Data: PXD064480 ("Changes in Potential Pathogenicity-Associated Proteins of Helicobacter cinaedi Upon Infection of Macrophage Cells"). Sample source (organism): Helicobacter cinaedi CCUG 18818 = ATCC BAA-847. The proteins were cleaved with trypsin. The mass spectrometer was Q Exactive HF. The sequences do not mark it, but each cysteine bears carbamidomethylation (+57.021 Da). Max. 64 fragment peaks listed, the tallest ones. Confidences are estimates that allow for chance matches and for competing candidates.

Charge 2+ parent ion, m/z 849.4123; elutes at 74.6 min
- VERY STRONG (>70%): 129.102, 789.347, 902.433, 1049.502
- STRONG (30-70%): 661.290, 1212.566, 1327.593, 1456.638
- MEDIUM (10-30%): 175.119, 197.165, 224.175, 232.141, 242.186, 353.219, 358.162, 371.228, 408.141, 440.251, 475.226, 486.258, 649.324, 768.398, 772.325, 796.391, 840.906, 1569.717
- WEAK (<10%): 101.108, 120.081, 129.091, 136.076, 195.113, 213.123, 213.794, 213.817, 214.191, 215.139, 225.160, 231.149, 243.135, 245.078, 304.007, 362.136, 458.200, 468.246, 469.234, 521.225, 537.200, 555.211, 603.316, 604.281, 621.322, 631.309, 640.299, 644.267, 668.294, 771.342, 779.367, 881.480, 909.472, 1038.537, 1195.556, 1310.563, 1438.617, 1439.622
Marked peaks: {"y8": 902.43, "y9": 1049.50, "y7": 789.35, "y6": 661.29, "y10": 1212.57, "y12": 1456.64, "y11": 1327.59, "y13": 1569.72, "y2": 232.14, "b4": 486.26, "y7-NH3": 772.33, "y4": 475.23, "b3": 371.23, "b3-H2O": 353.22, "b2": 242.19, "b6": 796.39, "b5": 649.32, "b2-H2O": 224.18, "EDY internal": 408.14, "a6": 768.40, "y1": 175.12, "p-NH3++": 840.91, "LED internal": 358.16, "y12-NH3": 1439.62, "b7": 909.47, "y7-H2O": 771.34, "a5": 621.32, "immonium Y": 136.08, "b4-NH3": 469.23, "b2-NH3": 225.16, "a2": 214.19, "b4-H2O": 468.25, "immonium F": 120.08, "y4-NH3": 458.20, "EDYF internal": 555.21, "y12-H2O": 1438.62, "a7": 881.48, "b5-H2O": 631.31, "LE-CO internal": 215.14, "b6-NH3": 779.37, "LEDY internal": 521.23, "a1": 101.11, "y11-NH3": 1310.56, "LE internal": 243.14, "ED internal": 245.08, "y6-NH3": 644.27}
Best candidate: KLEDYFIQGENEGR (99%)
Molecular formula: C74H112N20O26; Calculated monoisotopic mass: 1696.8057 Da; Mass error: +2.6 ppm; Explained intensity: 82%; Backbone bonds with an ion: 11 of 13; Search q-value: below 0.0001